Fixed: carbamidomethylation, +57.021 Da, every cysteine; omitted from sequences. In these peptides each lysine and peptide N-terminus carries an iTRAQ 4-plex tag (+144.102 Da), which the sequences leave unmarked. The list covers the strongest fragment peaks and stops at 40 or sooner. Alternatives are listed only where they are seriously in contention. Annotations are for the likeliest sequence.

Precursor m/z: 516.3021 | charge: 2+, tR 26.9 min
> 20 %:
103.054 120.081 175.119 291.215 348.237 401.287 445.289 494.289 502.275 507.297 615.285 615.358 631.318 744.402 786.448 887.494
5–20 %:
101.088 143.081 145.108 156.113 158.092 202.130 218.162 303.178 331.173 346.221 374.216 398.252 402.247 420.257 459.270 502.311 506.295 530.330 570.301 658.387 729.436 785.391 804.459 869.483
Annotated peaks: y7 (786.448) | b5 (631.318) | y3 (401.287) | b6 (744.402) | precursor-18^2 (507.297) | y1 (175.119) | b4 (502.275) | b3 (374.216) | y5 (658.387) | whole tag (145.108) | a1 (218.162) | b2 (303.178) | y1-17 (158.092) | y4 (530.330) | a3 (346.221)
Rank 1: TGAQELLR 99%
Mods: only the fixed ones | Formula: C41[13C]3H78N13[15N]O14 | Calculated mass: 1030.5893 Da | Mass error: +0.3 ppm | Explained intensity: 42% | Cleavages seen: 7 of 7 | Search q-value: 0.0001 | Protein: Gelsolin (GSN, P06396) | Position in protein: 616-623 | Taxon: Homo sapiens | Precursor neutral mass: 1030.590 Da | Order not shown by the fragments: none

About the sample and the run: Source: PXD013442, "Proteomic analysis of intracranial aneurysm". The biological material was derived from Homo sapiens. Sample conditions: material: brain vessel tissue; groups in itraq mix: control and three intracranial aneurysm subgroups (pooled). The digesting enzyme was trypsin. Spectra from LTQ Orbitrap, fragmentation method HCD.